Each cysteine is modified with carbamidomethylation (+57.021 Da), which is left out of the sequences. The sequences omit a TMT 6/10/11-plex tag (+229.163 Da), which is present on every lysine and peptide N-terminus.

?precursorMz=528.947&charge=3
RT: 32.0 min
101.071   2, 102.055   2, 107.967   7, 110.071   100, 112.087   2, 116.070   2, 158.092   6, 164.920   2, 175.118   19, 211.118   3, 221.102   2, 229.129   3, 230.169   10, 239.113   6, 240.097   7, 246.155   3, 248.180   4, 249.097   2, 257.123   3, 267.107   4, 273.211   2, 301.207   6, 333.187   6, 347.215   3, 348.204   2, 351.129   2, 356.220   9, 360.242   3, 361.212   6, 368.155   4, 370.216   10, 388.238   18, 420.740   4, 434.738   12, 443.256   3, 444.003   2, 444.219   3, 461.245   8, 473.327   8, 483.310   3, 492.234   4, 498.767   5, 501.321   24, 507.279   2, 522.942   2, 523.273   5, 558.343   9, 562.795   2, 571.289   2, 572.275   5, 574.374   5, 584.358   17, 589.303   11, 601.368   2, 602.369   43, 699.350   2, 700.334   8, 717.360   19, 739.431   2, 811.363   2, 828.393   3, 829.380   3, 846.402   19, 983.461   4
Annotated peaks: 110.07 (imm(H)), 602.37 (b(4)), 501.32 (b(3)), 717.36 (y(6)), 846.40 (y(7)), 175.12 (y(1)), 388.24 (b(2)), 584.36 (b(4)-H2O), 434.74 (b(6)++), 589.30 (y(5)), 370.22 (b(5)++), 230.17 (cleaved tag), 473.33 (a(3)), 700.33 (y(6)-NH3), 461.25 (y(4)), 361.21 (b(5)-H2O++), 158.09 (y(1)-NH3), 239.11 (TH internal), 333.19 (y(3)), 301.21 (b(1)), 498.77 (b(7)++), 574.37 (a(4)), 523.27 (precursor-NH3+++), 572.28 (y(5)-NH3), 267.11 (HE internal), 368.16 (THE internal), 983.46 (y(8)), 492.23 (y(8)++), 211.12 (TH-CO internal), 483.31 (b(3)-H2O), 360.24 (a(2)), 828.39 (y(7)-H2O), 829.38 (y(7)-NH3), 246.16 (y(2)), 257.12 (QQ internal), 444.22 (y(4)-NH3), 229.13 (y(2)-NH3), 101.07 (imm(Q)), 112.09 (imm(R-NH3)), 699.35 (y(6)-H2O), 562.80 (b(8)++), 522.94 (precursor-H2O+++), 739.43 (b(5)), 249.10 (HE-H2O internal), 221.10 (TH-H2O internal), 571.29 (y(5)-H2O), 273.21 (a(1)), 102.06 (imm(E))
Candidate peptides:
- ASLTHEQQQSAR (confident, 99%)
Mods: only the fixed ones
Elemental formula: C62[13C]4H110N21[15N]O23
Theoretical neutral mass: 1583.8219 Da
Share of listed intensity explained: 88%
Bond coverage: 11 of 11
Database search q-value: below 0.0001
Protein: MICOS complex subunit Mic25 (Chchd6, Q91VN4)
Position in protein: 163-174
Stretches of unproven order: none

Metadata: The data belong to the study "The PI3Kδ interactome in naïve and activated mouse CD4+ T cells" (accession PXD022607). Material from Mus musculus was analysed. The sample: material: CD4+ T cell blasts; extract: streptavidin affinity purification; mixed: p110δ-AviTag vs control pull-down, unstimulated vs TCR-stimulated. Digestion: trypsin. Measured on Q Exactive Plus (HCD).